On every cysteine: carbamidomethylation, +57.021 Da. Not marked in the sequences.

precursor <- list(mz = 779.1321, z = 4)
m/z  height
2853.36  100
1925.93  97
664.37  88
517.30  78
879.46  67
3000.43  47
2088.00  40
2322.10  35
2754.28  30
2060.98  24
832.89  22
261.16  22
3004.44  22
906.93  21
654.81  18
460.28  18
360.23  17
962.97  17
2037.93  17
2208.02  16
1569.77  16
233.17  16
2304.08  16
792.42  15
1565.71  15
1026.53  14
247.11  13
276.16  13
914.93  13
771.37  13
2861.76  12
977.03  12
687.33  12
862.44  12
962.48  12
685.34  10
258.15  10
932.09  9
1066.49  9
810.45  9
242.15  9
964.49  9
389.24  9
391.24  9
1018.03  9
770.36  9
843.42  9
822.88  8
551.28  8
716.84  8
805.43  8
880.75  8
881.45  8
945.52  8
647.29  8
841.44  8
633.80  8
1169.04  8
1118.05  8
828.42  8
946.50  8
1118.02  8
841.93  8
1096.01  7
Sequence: IFIGGLKDDIEDEHLNDYFSQFGAIEK
Confidence in the match: very likely
Modified residues: none
Backbone bonds with an ion: 11 of 26
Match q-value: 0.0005
Neutral mass: 3112.499 Da
Ions assigned:
  2853.36 y25
  664.37 y6
  517.30 y5
  879.46 y8
  3000.43 y26
  2088.00 b18
  2322.10 b20
  261.16 b2
  460.28 y4
  962.97 b17²⁺
  233.17 a2
  2304.08 b20-H2O
  792.42 y7
  1026.53 y9
  276.16 y2
  862.44 y8-NH3
  258.15 y2-H2O
  242.15 int. GAI
  389.24 y3
  1118.02 b19²⁺

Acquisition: Protein cleavage by trypsin. Instrument: timsTOF Pro.